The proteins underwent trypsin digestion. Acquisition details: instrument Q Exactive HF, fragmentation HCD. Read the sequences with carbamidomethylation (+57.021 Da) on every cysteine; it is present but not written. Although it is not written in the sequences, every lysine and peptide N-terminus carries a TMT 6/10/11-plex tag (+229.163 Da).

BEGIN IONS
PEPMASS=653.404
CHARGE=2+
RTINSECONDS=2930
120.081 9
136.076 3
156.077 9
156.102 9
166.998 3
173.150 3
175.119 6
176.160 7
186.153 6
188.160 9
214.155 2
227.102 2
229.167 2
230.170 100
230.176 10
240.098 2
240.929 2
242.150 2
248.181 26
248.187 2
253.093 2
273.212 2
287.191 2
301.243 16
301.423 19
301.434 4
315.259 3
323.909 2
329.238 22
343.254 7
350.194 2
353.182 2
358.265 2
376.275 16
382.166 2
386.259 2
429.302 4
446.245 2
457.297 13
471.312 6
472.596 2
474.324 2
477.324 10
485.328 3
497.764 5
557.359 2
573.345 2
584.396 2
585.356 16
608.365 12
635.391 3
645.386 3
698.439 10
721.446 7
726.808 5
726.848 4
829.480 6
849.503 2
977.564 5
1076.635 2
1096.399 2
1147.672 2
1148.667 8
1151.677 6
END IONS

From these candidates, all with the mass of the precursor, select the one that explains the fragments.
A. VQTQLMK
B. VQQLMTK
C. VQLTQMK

Best fit: B
Matched b and y ions: 5 for A, 11 for B and 5 for C.

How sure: secure, 99%
Identified fragments: 230.170 [tag ion] | 301.243 [a1] | 329.238 [b1] | 358.265 [y1-H2O] | 376.275 [y1] | 429.302 [a2] | 457.297 [b2] | 477.324 [y2] | 557.359 [a3] | 585.356 [b3] | 608.365 [y3] | 698.439 [b4] | 721.446 [y4] | 829.480 [b5] | 849.503 [y5] | 977.564 [y6]